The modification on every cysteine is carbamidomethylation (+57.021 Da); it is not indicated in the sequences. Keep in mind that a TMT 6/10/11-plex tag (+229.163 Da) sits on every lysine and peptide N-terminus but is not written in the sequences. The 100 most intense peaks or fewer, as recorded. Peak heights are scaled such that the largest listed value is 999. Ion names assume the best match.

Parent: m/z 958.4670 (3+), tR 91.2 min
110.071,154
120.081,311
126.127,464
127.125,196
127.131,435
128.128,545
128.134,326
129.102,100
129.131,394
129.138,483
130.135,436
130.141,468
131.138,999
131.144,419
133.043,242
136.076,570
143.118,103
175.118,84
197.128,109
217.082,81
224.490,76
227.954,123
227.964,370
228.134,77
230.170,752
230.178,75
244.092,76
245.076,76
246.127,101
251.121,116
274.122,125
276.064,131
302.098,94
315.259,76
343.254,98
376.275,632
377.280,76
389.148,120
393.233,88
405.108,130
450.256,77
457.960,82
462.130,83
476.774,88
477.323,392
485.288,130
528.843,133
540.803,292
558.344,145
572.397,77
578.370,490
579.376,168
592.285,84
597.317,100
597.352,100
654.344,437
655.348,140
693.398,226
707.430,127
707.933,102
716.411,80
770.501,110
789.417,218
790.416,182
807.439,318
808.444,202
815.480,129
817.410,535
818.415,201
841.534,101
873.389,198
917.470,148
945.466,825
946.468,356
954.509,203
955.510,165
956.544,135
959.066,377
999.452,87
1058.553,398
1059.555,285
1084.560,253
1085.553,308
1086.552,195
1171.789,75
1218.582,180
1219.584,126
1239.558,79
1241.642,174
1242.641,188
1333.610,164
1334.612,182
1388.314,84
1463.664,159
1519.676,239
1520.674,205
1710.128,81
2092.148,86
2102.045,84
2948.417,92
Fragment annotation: 376.275 (y1), 477.323 (y2), 578.370 (y3), 693.398 (y4), 807.439 (y5), 954.509 (y6), 1085.553 (y7), 1241.642 (y9), 393.233 (b1), 450.256 (b2), 597.317 (b3), 654.344 (b4), 817.410 (b5), 945.466 (b6), 1058.553 (b7), 1218.582 (b8), 1333.610 (b9), 1519.676 (b11), 789.417 (a5), 917.470 (a6), 217.082 (internal-DT), 228.134 (internal-GIG), 245.076 (internal-DE), 246.127 (internal-LC-CO), 274.122 (internal-LC), 276.064 (internal-CD), 302.098 (internal-DEG), 389.148 (internal-LCD), 405.108 (internal-CDE), 462.130 (internal-CDEG), 120.081 (immonium F), 133.043 (immonium C(cam)), 136.076 (immonium Y), 230.170 (intact tag), 126.127 (reporter ion), 127.125 (reporter ion), 127.131 (reporter ion), 128.128 (reporter ion), 128.134 (reporter ion), 129.131 (reporter ion), 129.138 (reporter ion), 130.135 (reporter ion), 130.141 (reporter ion), 131.138 (reporter ion), 131.144 (reporter ion), 377.280 (y1 13C), 579.376 (y3 13C), 655.348 (b4 13C), 790.416 (a5 13C), 808.444 (y5 13C), 818.415 (b5 13C), 946.468 (b6 13C), 955.510 (y6 13C), 1059.555 (b7 13C), 1086.552 (y7 13C), 1219.584 (b8 13C), 1242.641 (y9 13C), 1334.612 (b9 13C), 1520.674 (b11 13C)
Potential peptides:
* YGFGYQLCDEGIGVMFNDTTK (secure)
Calculated mass: 2872.3817 Da | Precursor mass error: -0.9 ppm | Bonds covered: 18 of 20 | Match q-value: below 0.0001 | Protein match: Serine/threonine-protein kinase polo (polo, P52304) | Protein's organism: Drosophila melanogaster | Precursor neutral mass: 2872.379 Da | Residues the ladder does not order: E10-G11, G13-V14

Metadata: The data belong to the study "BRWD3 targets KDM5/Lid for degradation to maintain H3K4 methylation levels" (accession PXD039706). Source species: Drosophila melanogaster. The sample: material: embryos; time: 18-24 h after egg laying; extract: anti-HA immunoprecipitation; mixed conditions: BRWD3-HA IP and Oregon-R control IP, 3 replicates each. enzyme=trypsin. Recorded with HCD fragmentation (instrument: Orbitrap Fusion).